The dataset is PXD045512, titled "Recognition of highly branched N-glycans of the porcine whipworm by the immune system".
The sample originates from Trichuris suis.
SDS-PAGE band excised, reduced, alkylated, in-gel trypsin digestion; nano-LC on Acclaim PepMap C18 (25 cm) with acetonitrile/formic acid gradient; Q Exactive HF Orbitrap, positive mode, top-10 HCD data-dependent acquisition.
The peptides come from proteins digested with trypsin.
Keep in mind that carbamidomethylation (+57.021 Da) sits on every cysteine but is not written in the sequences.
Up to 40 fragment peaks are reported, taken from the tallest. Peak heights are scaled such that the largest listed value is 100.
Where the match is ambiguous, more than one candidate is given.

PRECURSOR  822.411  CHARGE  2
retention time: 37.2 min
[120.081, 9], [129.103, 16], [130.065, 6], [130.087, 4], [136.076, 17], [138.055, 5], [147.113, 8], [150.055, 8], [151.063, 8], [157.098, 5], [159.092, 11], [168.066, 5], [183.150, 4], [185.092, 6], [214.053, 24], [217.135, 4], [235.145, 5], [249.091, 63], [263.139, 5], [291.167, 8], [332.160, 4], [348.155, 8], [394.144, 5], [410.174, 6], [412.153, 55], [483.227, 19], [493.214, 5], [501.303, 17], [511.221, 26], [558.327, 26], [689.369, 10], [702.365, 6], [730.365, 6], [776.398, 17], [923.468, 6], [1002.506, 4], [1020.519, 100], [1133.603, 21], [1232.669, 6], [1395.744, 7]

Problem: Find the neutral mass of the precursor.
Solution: 1642.807 Da, obtained as 2 × (m/z − 1.00728).

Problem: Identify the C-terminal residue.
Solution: Lysine, written K.

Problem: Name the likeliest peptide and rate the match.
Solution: TM[+15.9949]YVIPFSMGPIGSK (almost certain, 99%)

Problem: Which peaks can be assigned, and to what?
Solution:
147.113 y1
291.167 y3
501.303 y5
558.327 y6
689.369 y7
776.398 y8
923.468 y9
1020.519 y10
1133.603 y11
1232.669 y12
1395.744 y13
249.091 b2
412.153 b3
511.221 b4
129.103 y1-H2O
130.087 y1-NH3
1002.506 y10-H2O
185.092 b2-CH4SO
348.155 b3-CH4SO
394.144 b3-H2O
493.214 b4-H2O
483.227 a4
235.145 int. YV-CO
263.139 int. YV
332.160 int. PFS
410.174 int. M[+15.9949]YV
120.081 immonium F
136.076 immonium Y

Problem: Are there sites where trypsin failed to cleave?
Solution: Count: 0.